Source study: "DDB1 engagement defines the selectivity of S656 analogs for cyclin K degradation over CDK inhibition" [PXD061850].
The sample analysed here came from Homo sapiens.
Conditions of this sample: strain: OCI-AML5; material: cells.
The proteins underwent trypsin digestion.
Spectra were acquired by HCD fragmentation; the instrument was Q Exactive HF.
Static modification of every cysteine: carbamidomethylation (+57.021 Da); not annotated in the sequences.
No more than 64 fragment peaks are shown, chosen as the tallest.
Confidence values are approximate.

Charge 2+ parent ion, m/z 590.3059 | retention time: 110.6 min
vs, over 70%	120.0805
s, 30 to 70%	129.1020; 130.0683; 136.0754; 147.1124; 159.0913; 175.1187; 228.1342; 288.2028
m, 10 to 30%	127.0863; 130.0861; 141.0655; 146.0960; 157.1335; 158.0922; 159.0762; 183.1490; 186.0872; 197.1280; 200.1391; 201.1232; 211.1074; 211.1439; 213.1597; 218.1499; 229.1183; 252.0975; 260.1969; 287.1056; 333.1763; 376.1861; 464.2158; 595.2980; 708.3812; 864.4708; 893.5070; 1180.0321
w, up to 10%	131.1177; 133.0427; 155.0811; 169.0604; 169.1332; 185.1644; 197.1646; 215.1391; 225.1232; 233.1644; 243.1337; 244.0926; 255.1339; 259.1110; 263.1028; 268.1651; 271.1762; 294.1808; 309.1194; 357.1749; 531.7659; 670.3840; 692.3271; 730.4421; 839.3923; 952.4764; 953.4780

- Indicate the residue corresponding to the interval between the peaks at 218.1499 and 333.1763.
  Taking the difference yields 115.0264, in agreement with aspartate (D), residue mass 115.0269.

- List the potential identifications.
  VQIFDLMDAK - 99%

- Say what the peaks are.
  147.1124: y1 +K
218.1499: y2 +A
333.1763: y3 +D
464.2158: y4 +M
692.3271: y6 +DL
839.3923: y7 +F
952.4764: y8 +I
228.1342: b2 +VQ
129.1020: y1-H2O
130.0861: y1-NH3
201.1232: y2-NH3
531.7659: y9-H2O++
211.1074: b2-NH3
200.1391: a2
376.1861: int(IFD)
120.0805: imm(F)
953.4780: y8 isotope

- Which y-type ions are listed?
  y1, y2, y3, y4, y6, y7 and y8.

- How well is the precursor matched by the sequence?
  The expected m/z is 590.3075, making the error -2.8 ppm.